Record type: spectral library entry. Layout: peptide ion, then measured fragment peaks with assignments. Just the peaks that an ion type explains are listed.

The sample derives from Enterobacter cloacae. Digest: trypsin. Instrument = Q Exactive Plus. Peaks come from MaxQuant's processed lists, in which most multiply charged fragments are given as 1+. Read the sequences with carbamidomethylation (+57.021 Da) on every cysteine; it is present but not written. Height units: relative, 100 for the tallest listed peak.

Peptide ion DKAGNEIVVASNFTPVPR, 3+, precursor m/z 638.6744
169.134 [5.4] [internal-PV-CO]
171.113 [5.3] [internal-VA]
175.120 [18.8] [y1]
197.129 [9.2] [internal-PV]
226.119 [6.1] [b2-H2O]
234.650 [7.1] [y4++]
255.145 [9.0] [y2-NH3]
272.172 [20.4] [y2]
363.168 [5.9] [internal-NFT]
468.295 [100.0] [y4]
569.344 [48.4] [y5]
615.275 [23.8] [b6]
716.412 [36.1] [y6]
728.359 [37.6] [b7]
813.431 [7.1] [y7-NH3]
827.429 [52.1] [b8]
830.452 [23.9] [y7]
900.462 [15.6] [y8-NH3]
917.491 [54.2] [y8]
926.496 [23.3] [b9]
971.504 [13.9] [y9-NH3]
988.521 [33.0] [y9]
997.529 [9.2] [b10]
1070.569 [9.3] [y10-NH3]
1087.594 [13.8] [y10]
ID confidence: very strong

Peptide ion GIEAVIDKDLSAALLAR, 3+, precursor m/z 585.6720
131.082 [4.5] [internal-SA-CO]
143.118 [100.0] [a2]
157.134 [3.8] [internal-AL-CO]
159.077 [4.3] [internal-SA]
171.113 [49.1] [b2]
173.092 [3.9] [internal-EA-CO]
175.119 [18.4] [y1]
185.129 [3.6] [internal-AL]
201.087 [15.1] [internal-EA]
229.129 [4.0] [y2-NH3]
244.130 [11.2] [internal-DK]
246.157 [13.4] [y2]
282.145 [5.5] [b3-H2O]
300.156 [34.2] [b3]
342.214 [3.4] [y3-NH3]
343.198 [4.3] [a4]
357.215 [4.6] [internal-IDK]
359.157 [5.6] [internal-DKD]
359.241 [35.6] [y3]
371.193 [20.7] [b4]
399.224 [3.0] [internal-AVID]
442.267 [5.7] [a5]
470.261 [14.1] [b5]
472.243 [11.8] [internal-IDKD]
472.327 [46.8] [y4]
543.362 [64.6] [y5]
571.310 [5.9] [b11++]
583.344 [3.5] [b6]
614.400 [49.2] [y6]
642.346 [5.2] [b13++]
701.432 [76.5] [y7]
755.428 [3.5] [b15++]
814.524 [28.9] [y8]
929.543 [56.7] [y9]
941.494 [31.2] [b9]
1054.584 [6.5] [b10]
1057.640 [37.5] [y10]
1123.602 [6.4] [b11-H2O]
1154.653 [5.2] [y11-H2O]
1172.666 [58.0] [y11]
1267.738 [7.9] [y12-H2O]
1285.749 [48.4] [y12]
1366.801 [6.0] [y13-H2O]
1384.819 [28.2] [y13]
1455.856 [32.6] [y14]
1566.888 [20.6] [y15-H2O]
1584.896 [42.7] [y15]
ID confidence: very strong

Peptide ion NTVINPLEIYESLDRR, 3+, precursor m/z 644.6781
136.076 [4.1] [imm(Y)]
166.114 [2.5] [y2++]
175.119 [6.1] [y1]
183.149 [1.6] [internal-PL-CO]
188.103 [10.3] [a2]
198.088 [8.7] [b2-H2O]
211.144 [1.6] [internal-PL]
216.098 [12.6] [b2]
228.134 [2.5] [internal-IN]
287.171 [1.8] [a3]
297.156 [9.2] [b3-H2O]
298.140 [1.8] [b3-NH3]
313.210 [2.1] [y2-H2O]
315.166 [6.1] [b3]
325.187 [1.7] [internal-INP]
331.220 [16.7] [y2]
340.187 [3.6] [internal-PLE]
454.227 [2.6] [internal-NPLE]
629.339 [1.9] [y5-NH3]
646.365 [2.0] [y5]
921.444 [4.0] [y7-NH3]
1034.529 [3.1] [y8-NH3]
1051.556 [5.3] [y8]
1163.570 [3.2] [y9-NH3]
1180.595 [4.1] [y9]
1390.734 [55.4] [y11]
1487.753 [8.0] [y12-NH3]
1504.776 [56.8] [y12]
1600.837 [2.3] [y13-NH3]
1617.860 [100.0] [y13]
1716.929 [65.5] [y14]
1817.977 [3.8] [y15]
ID confidence: very strong